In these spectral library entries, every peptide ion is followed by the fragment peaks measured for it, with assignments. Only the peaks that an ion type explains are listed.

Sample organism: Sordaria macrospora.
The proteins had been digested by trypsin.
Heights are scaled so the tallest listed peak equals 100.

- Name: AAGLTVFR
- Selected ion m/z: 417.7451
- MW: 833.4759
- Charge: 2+
Peak,m/e,relative abundance (%),assignment
1,72.081,61,immonium V
2,86.097,85,immonium L/I
3,115.087,100,a2
4,120.081,40,immonium F
5,129.066,3,AG internal
6,143.081,66,b2
7,143.118,24,GL-CO internal
8,171.112,7,GL internal
9,173.128,5,TV-CO internal
10,175.119,24,y1
11,187.145,2,LT-CO internal
12,200.103,42,b3
13,201.123,4,TV internal
14,215.139,4,LT internal
15,242.147,2,AGL internal
16,285.191,17,a4
17,305.160,10,y2-NH3
18,309.192,2,y5-H2O++
19,313.186,2,b4
20,322.187,13,y2
21,337.703,10,y6-H2O++
22,373.223,3,y7-H2O++
23,421.256,27,y3
24,522.303,92,y4
25,635.391,10,y5
26,674.396,5,y6-H2O
27,692.409,69,y6
28,763.446,6,y7
//
Confidence: 99%

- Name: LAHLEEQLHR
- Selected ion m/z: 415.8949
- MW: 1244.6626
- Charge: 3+
Peak,m/e,relative abundance (%),assignment
1,86.095,100,immonium L/I
2,101.071,15,immonium Q
3,102.055,17,immonium E
4,110.072,78,immonium H
5,112.087,5,immonium R-NH3
6,156.593,9,y2++
7,157.134,24,a2
8,175.119,49,y1
9,181.108,6,AH-CO internal
10,185.128,8,b2
11,209.103,35,AH internal
12,213.134,5,y3++
13,215.139,13,LE-CO internal
14,223.155,19,HL-CO internal
15,243.134,7,LE internal
16,251.150,27,HL internal
17,268.650,14,y4-NH3++
18,294.166,7,y2-H2O
19,304.176,7,b3-H2O
20,312.177,65,y2
21,322.188,37,b3
22,354.521,37,y8+++
23,362.183,10,HLE-H2O internal
24,378.199,10,y9+++
25,380.191,7,HLE internal
26,397.201,5,y6-H2O++
27,406.206,5,y6++
28,425.262,48,y3
29,435.272,9,b4
30,451.228,7,AHLE internal
31,462.747,12,y7++
32,509.236,9,HLEE internal
33,522.764,5,y8-NH3++
34,531.277,23,y8++
35,536.294,17,y4-NH3
36,553.321,16,y4
37,564.315,13,b5
38,566.796,8,y9++
39,664.355,11,y5-H2O
40,665.339,7,y5-NH3
41,682.363,24,y5
42,693.359,12,b6
43,794.373,9,y6-NH3
44,811.405,39,y6
45,821.417,11,b7
46,924.492,34,y7
//
Confidence: 99%

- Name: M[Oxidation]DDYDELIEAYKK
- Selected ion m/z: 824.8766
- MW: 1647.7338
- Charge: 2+
Peak,m/e,relative abundance (%),assignment
1,129.102,66,y1-H2O
2,130.087,15,y1-NH3
3,136.076,39,immonium Y
4,147.113,28,y1
5,199.071,22,b2-CH4SO
6,243.134,10,EL internal
7,251.102,7,DY-CO internal
8,257.198,8,y2-H2O
9,263.070,68,b2
10,275.208,36,y2
11,279.100,6,DY internal
12,292.164,21,YK internal
13,314.099,26,b3-CH4SO
14,314.170,5,IEA internal
15,358.162,5,DEL internal
16,360.086,15,b3-H2O
17,378.096,91,b3
18,394.122,5,DDY internal
19,408.140,5,YDE internal
20,438.271,38,y3
21,509.308,48,y4
22,513.165,17,a4
23,521.227,6,YDEL internal
24,523.165,4,DYDE internal
25,541.162,10,b4
26,554.794,5,y9++
27,592.185,6,b5-CH4SO
28,620.340,9,y5-H2O
29,638.350,68,y5
30,656.185,21,b5
31,693.839,11,y11++
32,751.436,56,y6
33,767.219,6,b6-H2O
34,785.229,15,b6
35,792.871,21,parent-CH4SO++
36,834.312,7,b7-CH4SO
37,864.520,55,y7
38,898.309,17,b7
39,975.549,10,y8-H2O
40,993.567,65,y8
41,1108.586,100,y9
42,1271.656,62,y10
43,1386.668,43,y11
44,1501.720,21,y12
//
Confidence: 99%

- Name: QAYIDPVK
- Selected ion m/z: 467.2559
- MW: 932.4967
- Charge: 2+
Peak,m/e,relative abundance (%),assignment
1,70.066,15,immonium P
2,72.082,8,immonium V
3,84.045,5,immonium Q-NH3
4,84.081,5,immonium K-NH3
5,86.097,35,immonium L/I
6,101.071,6,a1
7,129.102,11,y1-H2O
8,130.086,15,y1-NH3
9,136.076,60,immonium Y
10,147.113,40,y1
11,169.134,14,PV-CO internal
12,172.108,18,a2
13,182.092,16,b2-H2O
14,183.076,8,b2-NH3
15,197.128,13,PV internal
16,200.103,8,b2
17,213.086,1,DP internal
18,229.118,2,ID internal
19,246.180,8,y2
20,249.159,14,YI-CO internal
21,277.154,4,YI internal
22,312.155,5,DPV internal
23,325.226,1,y3-H2O
24,343.234,100,y3
25,345.156,8,b3-H2O
26,346.138,6,b3-NH3
27,363.167,4,b3
28,367.710,5,y6++
29,392.181,6,YID internal
30,440.251,4,y4-H2O
31,441.235,2,y4-NH3
32,458.256,58,y4
33,571.345,26,y5
34,573.267,56,b5-H2O
35,670.315,6,b6-H2O
36,734.410,23,y6
37,769.394,3,b7-H2O
38,805.441,7,y7
//
Confidence: 99%